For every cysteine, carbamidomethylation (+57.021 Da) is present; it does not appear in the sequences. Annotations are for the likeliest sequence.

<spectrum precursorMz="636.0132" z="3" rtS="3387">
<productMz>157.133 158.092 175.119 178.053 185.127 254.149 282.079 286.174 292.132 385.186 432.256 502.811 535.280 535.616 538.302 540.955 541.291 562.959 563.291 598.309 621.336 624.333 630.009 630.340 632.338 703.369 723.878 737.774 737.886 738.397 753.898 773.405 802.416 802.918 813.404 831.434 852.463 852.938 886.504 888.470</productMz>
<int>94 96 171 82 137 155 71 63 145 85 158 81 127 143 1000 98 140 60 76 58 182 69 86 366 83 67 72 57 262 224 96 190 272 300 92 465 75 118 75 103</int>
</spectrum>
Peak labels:
175.119 y1 +R
432.256 y4 +IGS
632.338 y6 +AE
703.369 y7 +A
831.434 y8 +Q
540.955 y15^3
185.127 b2 +LA
286.174 b3 +T
538.302 b10^2
737.886 b14^2
158.092 y1-NH3
753.898 y14-NH3^2
802.416 y15-NH3^2
852.463 y16-H2O^2
852.938 y16-NH3^2
888.470 y17-NH3^2
157.133 a2
630.009 precursor-H2O^3
630.340 precursor-NH3^3
541.291 y15^3 iso1
802.918 y15-NH3^2 iso1
Proposed peptide: LATPPRRAPDQAAEIGSR (prob. 0.90)
Chemical formula: C80H136N28O26; Error: -0.1 ppm; Backbone bonds with an ion: 7 of 17; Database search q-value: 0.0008; Protein: Mitochondrial import inner membrane translocase subunit TIM50 (TIMM50, Q3ZCQ8); Position in protein: 26-43; Species: Homo sapiens; Observed mass: 1905.018 Da; Order not shown by the fragments: L1-A2, P4-D10, A13-E14, I15-S17

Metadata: The study covers Homo sapiens and Mus musculus. Digested with trypsin. Instrument used: Q Exactive.